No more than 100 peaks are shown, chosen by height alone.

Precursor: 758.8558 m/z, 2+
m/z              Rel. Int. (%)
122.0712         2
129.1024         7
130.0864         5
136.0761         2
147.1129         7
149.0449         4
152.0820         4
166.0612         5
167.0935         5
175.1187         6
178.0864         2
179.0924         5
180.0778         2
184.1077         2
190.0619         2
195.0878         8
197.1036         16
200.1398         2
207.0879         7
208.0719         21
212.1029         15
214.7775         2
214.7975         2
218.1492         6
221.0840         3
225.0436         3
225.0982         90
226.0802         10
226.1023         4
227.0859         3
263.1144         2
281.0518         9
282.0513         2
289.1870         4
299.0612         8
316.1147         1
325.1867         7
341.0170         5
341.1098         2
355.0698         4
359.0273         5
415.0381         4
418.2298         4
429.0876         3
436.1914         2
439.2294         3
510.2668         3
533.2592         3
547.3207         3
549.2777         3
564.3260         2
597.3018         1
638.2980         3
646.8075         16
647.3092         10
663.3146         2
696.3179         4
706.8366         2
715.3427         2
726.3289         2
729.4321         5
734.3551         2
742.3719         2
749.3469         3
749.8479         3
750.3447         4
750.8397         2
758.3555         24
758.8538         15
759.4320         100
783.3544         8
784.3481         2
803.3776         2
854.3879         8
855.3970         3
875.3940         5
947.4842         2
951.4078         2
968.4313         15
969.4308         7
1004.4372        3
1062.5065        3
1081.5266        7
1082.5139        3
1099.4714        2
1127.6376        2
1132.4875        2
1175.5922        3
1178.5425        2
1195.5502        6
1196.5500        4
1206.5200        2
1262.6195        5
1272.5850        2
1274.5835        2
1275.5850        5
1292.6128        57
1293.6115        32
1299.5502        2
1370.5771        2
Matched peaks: 147.1129 -> y1 +K; 218.1492 -> y2 +A; 289.1870 -> y3 +A; 418.2298 -> y4 +E; 533.2592 -> y5 +D; 696.3179 -> y6 +Y; 783.3544 -> y7 +S; 854.3879 -> y8 +A; 968.4313 -> y9 +N; 1081.5266 -> y10 +I; 1195.5502 -> y11 +N; 1292.6128 -> y12 +P; 646.8075 -> y12²⁺; 715.3427 -> y13²⁺ +H; 225.0982 -> b2 +SH; 436.1914 -> b4 +PN; 549.2777 -> b5 +I; 663.3146 -> b6 +N; 734.3551 -> b7 +A; 1099.4714 -> b10 +SYD; 1299.5502 -> b12 +EA; 1370.5771 -> b13 +A; 129.1024 -> y1-H2O; 130.0864 -> y1-NH3; 200.1398 -> y2-H2O; 951.4078 -> y9-NH3; 1178.5425 -> y11-NH3; 1274.5835 -> y12-H2O; 1275.5850 -> y12-NH3; 638.2980 -> y12-NH3²⁺; 706.8366 -> y13-NH3²⁺; 207.0879 -> b2-H2O; 803.3776 -> b8-H2O; 197.1036 -> a2; 749.8479 -> parent-H2O²⁺; 750.3447 -> parent-NH3²⁺; 758.8538 -> parent²⁺; 184.1077 -> internal-PN-CO; 212.1029 -> internal-PN; 316.1147 -> internal-DEA; 325.1867 -> internal-PNI; 439.2294 -> internal-PNIN; 510.2668 -> internal-PNINA; 597.3018 -> internal-PNINAS; 136.0761 -> immonium Y; 226.1023 -> b2+i; 647.3092 -> y12²⁺+i; 750.8397 -> parent-NH3²⁺+i; 855.3970 -> y8+i; 969.4308 -> y9+i; 1196.5500 -> y11+i; 1293.6115 -> y12+i
Possible peptides:
  SHPNINASYDEAAK	0.99
Modified residues: none; Elemental formula: C64H97N19O24; Error: +1.1 ppm; Share of listed intensity explained: 58%; Bond coverage: 13 of 13; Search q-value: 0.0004; Observed mass: 1515.697 Da; Residues the ladder does not order: none

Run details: Proteolytic enzyme: trypsin. Peptides were fragmented with HCD and the spectra were recorded on Q Exactive HF.